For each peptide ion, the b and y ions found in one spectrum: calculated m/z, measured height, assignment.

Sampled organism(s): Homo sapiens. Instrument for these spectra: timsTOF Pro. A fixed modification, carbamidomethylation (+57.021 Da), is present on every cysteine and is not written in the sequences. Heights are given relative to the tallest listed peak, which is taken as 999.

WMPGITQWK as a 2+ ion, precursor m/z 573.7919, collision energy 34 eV
333.192:367 = y2
415.180:144 = b3
461.251:572 = y3
562.298:301 = y4
675.382:337 = y5
732.404:301 = y6
829.457:999 = y7
960.497:367 = y8

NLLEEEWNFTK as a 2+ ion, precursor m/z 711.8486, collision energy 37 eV
248.160:598 = y2
341.218:692 = b3
509.272:787 = y4
599.304:527 = b5
695.351:999 = y5
953.436:362 = y7
1082.479:181 = y8
1195.563:566 = y9

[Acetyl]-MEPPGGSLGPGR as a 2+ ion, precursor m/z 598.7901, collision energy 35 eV
303.101:740 = b2
329.193:424 = y3
386.215:819 = y4
499.299:417 = y5
586.331:216 = y6
643.352:719 = y7
700.374:999 = y8
797.426:769 = y9
894.479:582 = y10
1023.522:65 = y11

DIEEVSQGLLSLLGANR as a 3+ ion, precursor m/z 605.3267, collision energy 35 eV
358.161:113 = b3
360.199:153 = y3
417.220:228 = y4
487.203:157 = b4
530.305:999 = y5
586.272:235 = b5
643.389:137 = y6
673.304:148 = b6
730.421:217 = y7
843.505:126 = y8
858.384:126 = b8
956.589:47 = y9
971.468:115 = b9
1013.610:22 = y10

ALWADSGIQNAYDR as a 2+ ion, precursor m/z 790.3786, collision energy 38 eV
371.208:645 = b3
442.245:439 = b4
453.209:595 = y3
524.246:510 = y4
557.272:432 = b5
644.304:879 = b6
701.325:999 = b7
766.348:631 = y6
814.409:496 = b8
879.432:198 = y7
936.453:418 = y8
1023.485:510 = y9
1056.511:595 = b10
1127.548:227 = b11
1138.512:475 = y10
1209.549:383 = y11
1395.629:283 = y12

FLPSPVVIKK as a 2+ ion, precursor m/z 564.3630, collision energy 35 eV
261.160:999 = b2
388.292:747 = y3
487.360:719 = y4
683.481:448 = y6
770.513:215 = y7
867.566:541 = y8